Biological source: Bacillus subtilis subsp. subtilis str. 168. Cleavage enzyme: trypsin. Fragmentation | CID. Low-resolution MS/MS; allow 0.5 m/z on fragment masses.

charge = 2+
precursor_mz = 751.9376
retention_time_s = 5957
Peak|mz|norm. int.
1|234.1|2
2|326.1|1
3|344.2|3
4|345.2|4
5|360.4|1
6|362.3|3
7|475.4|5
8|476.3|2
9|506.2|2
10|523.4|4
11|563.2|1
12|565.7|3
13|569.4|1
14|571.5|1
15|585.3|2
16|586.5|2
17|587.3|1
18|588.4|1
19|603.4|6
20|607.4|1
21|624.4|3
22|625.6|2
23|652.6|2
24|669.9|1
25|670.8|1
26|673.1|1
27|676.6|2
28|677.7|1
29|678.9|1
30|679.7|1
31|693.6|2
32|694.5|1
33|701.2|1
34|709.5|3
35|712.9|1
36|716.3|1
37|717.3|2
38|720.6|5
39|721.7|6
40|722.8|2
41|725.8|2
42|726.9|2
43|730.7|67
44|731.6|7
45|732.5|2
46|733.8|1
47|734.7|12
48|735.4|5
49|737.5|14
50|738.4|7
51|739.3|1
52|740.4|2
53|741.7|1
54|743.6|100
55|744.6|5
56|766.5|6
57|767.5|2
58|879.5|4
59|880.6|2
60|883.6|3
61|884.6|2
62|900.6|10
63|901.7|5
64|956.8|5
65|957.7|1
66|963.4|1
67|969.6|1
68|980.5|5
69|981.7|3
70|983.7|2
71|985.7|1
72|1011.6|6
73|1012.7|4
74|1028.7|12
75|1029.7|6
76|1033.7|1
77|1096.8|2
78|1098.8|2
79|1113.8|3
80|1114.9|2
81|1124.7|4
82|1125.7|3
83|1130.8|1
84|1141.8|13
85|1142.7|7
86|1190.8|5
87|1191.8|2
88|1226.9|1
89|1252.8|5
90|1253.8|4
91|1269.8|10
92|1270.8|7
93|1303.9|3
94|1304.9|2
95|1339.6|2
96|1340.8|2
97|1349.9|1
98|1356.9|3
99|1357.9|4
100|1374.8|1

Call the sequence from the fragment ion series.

With m/z 751.9376 and charge 2+, the precursor has a neutral mass of 1501.861 Da.

y ladder (C-terminus first), start = water + proton (19.018):
y2 234.1: +215.1 = perhaps K/Q + S, or N + T (order unknown)
y3 362.3: +128.2 = K/Q
y4 475.4: +113.1 = L/I
y5 603.4: +128.0 = K/Q
y6 766.5: +163.1 = Y
y7 879.5: +113.0 = L/I
y8 980.5: +101.0 = T
y10 1190.8: +210.3 = perhaps L/I + P (order unknown)
y11 1303.9: +113.1 = L/I
From: last y ion; to: whole peptide (MH+); difference: 199.0 = perhaps A + K/Q (order unknown)

b ladder from the N-terminus, baseline proton = 1.007:
b? 523.4: +522.4 = a gap of unknown composition
b? 624.4: +101.0 = T
b? 737.5: +113.1 = L/I
b? 900.6: +163.1 = Y
b? 1028.7: +128.1 = K/Q
b? 1141.8: +113.1 = L/I
b? 1269.8: +128.0 = K/Q
b? 1356.9: +87.1 = S
From the last b ion to the whole peptide (MH+, less water): 128.0 = K/Q

So far the sequence reads {199.0}L{210.3}TLY(K/Q)L(K/Q)S(K/Q), with masses in place of the unread parts. Mass does not tell L from I, so L stands for either.

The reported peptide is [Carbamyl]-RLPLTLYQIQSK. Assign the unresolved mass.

- [Carbamyl]-R: calculated 199.107, observed 199.0
- PL: calculated 210.137, observed 210.3
Total: 1501.862 Da calculated, 1501.861 Da from the precursor.

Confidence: fairly confident, 85%
Fragment ions:
737.5	b6
1141.8	b9
1028.7	b8
1269.8	b10
900.6	b7
1142.7	b9 iso1
738.4	b6 iso1
1270.8	b10 iso1
1029.7	b8 iso1
766.5	y6
603.4	y5
1011.6	b8-17
980.5	y8
720.6	b6-17
475.4	y4
901.7	b7 iso1
1252.8	b10-17
1190.8	y10
1124.7	b9-17
345.2	y3-17
879.5	y7
1253.8	b10-17 iso1
1012.7	b8-17 iso1
523.4	b4
624.4	b5
709.5	a6
1125.7	b9-17 iso1
1356.9	b11
344.2	y3-18
1113.8	a9
981.7	y8 iso1
883.6	b7-17
1303.9	y11
362.3	y3
652.6	y11^2
1191.8	y10 iso1
234.1	y2
767.5	y6 iso1
586.5	y5-17
1304.9	y11 iso1
880.6	y7 iso1
625.6	b5 iso1
884.6	b7-17 iso1
476.3	y4 iso1